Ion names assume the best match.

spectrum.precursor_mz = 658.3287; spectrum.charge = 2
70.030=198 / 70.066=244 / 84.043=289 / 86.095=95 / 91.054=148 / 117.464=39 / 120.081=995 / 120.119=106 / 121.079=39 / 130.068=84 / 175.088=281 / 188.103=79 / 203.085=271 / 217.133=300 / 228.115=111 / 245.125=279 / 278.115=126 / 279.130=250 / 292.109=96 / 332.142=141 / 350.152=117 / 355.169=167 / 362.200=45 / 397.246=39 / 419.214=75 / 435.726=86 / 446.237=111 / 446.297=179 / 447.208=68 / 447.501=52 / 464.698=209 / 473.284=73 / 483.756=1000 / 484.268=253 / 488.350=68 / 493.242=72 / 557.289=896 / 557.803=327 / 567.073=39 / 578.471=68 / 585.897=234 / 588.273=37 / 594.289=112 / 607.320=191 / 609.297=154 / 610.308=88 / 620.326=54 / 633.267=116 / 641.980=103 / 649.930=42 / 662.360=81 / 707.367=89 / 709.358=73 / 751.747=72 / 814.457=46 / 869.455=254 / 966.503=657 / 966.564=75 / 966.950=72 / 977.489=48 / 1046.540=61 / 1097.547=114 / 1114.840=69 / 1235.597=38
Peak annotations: y8^2 (483.756), imm(F) (120.081), y9^2 (557.289), y8 (966.503), a2 (175.088), b2 (203.085), y7 (869.455), imm(P) (70.066), y5 (609.297), b3-H2O (332.142), int YN (278.115), b3 (350.152), y4 (446.237), imm(L/I) (86.095), b6 (707.367), a4 (419.214), b4 (447.208)
Best hit: CVFPFIYNGQK (confidence 0.98)
Modified residues: none | Formula: C63H90N14O15S | Precursor error: -0.2 ppm | Bonds covered: 5 of 10 | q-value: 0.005

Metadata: Digestion protease: trypsin. The spectra were recorded with CID fragmentation.